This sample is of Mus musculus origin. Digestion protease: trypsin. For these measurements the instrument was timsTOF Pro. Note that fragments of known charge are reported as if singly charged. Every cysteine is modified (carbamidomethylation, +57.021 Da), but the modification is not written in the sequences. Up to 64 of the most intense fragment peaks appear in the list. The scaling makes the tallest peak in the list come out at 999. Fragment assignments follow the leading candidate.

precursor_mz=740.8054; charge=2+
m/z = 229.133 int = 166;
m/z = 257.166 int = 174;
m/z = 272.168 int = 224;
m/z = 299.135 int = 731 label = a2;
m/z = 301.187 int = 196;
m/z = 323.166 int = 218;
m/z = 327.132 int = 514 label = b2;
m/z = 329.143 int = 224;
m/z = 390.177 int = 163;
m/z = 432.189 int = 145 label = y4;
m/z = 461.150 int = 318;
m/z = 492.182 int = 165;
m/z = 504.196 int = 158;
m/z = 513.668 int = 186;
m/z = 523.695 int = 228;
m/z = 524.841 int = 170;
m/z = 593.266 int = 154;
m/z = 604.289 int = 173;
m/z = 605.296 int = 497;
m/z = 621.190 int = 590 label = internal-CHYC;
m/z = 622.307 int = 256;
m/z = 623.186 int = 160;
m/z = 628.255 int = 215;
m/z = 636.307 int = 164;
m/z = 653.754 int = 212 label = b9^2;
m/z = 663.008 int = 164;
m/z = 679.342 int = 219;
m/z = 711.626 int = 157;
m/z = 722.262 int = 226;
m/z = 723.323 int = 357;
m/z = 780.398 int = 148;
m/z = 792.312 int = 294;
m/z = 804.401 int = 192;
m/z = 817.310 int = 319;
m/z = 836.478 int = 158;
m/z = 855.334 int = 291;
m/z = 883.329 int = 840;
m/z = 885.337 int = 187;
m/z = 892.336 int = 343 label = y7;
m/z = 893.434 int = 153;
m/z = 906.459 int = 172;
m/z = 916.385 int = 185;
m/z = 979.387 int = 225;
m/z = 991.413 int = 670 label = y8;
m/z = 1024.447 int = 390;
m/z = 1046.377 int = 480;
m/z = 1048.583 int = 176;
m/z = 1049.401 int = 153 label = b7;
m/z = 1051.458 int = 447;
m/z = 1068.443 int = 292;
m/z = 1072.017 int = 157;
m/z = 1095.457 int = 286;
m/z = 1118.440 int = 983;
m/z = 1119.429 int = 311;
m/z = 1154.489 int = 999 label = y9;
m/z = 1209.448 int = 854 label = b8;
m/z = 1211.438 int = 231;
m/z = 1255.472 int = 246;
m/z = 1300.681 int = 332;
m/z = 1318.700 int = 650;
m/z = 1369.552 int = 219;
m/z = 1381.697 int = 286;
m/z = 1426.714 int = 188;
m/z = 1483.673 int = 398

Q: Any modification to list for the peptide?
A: Modifications to report: none.

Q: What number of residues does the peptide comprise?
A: The peptide is 11 residues long.

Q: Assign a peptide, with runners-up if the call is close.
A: YYYVCHYCPVG, 0.99